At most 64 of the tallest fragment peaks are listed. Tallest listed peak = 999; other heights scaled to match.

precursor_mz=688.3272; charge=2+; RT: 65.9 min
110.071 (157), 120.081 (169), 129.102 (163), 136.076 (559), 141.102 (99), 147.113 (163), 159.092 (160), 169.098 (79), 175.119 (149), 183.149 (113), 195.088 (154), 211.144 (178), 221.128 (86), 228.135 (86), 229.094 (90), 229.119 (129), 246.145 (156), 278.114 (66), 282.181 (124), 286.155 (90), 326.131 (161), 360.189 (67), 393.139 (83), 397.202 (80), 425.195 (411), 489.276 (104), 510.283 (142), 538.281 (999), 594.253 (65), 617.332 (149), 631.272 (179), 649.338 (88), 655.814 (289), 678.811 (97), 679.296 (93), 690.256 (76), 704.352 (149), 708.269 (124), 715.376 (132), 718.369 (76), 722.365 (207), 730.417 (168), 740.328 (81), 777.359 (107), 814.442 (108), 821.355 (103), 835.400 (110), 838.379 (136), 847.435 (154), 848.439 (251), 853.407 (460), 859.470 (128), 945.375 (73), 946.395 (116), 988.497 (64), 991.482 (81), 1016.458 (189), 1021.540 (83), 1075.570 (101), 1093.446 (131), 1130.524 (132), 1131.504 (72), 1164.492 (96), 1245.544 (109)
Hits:
- HGMVIPSMYNNL - 0.99
Mods: none
Theoretical neutral mass: 1374.6424 Da
Intensity explained: 51%
Cleavages seen: 8 of 11
Protein match: Periostin (Postn, Q62009)
Residues: 183-194
Organism: Mus musculus
Measured neutral mass: 1374.640 Da
Specificity: one end was not made by the enzyme
Residues whose order the peaks leave open: H1-G2, P6-S7, N11-L12
Peak labels:
110.071 157 Imm-H
120.081 169 unknown
129.102 163 unknown
136.076 559 Imm-Y
141.102 99 unknown
147.113 163 unknown
159.092 160 unknown
169.098 79 unknown
175.119 149 unknown
183.149 113 int. IP-CO
195.088 154 b2
211.144 178 int. IP
221.128 86 unknown
228.135 86 y2-H2O
229.094 90 int. NN
229.119 129 y2-NH3
246.145 156 y2
278.114 66 int. YN
282.181 124 unknown
286.155 90 unknown
326.131 161 b3
360.189 67 y3
393.139 83 unknown
397.202 80 a4
425.195 411 b4
489.276 104 unknown
510.283 142 a5
538.281 999 b5
594.253 65 unknown
617.332 149 b6-H2O
631.272 179 unknown
649.338 88 unknown
655.814 289 unknown
678.811 97 unknown
679.296 93 unknown
690.256 76 unknown
704.352 149 b7-H2O
708.269 124 unknown
715.376 132 unknown
718.369 76 unknown
722.365 207 b7
730.417 168 unknown
740.328 81 unknown
777.359 107 unknown
814.442 108 unknown
821.355 103 y7-NH3
835.400 110 b8-H2O
838.379 136 y7
847.435 154 unknown
848.439 251 unknown
853.407 460 b8
859.470 128 unknown
945.375 73 unknown
946.395 116 unknown
988.497 64 unknown
991.482 81 unknown
1016.458 189 unknown
1021.540 83 unknown
1075.570 101 unknown
1093.446 131 unknown
1130.524 132 b10
1131.504 72 unknown
1164.492 96 unknown
1245.544 109 unknown

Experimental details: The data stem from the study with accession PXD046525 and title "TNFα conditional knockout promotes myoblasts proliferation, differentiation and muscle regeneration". The sample comes from Mus musculus. Enzymatic digestion was performed using trypsin. How were the spectra acquired? On Orbitrap Exploris 480, using HCD.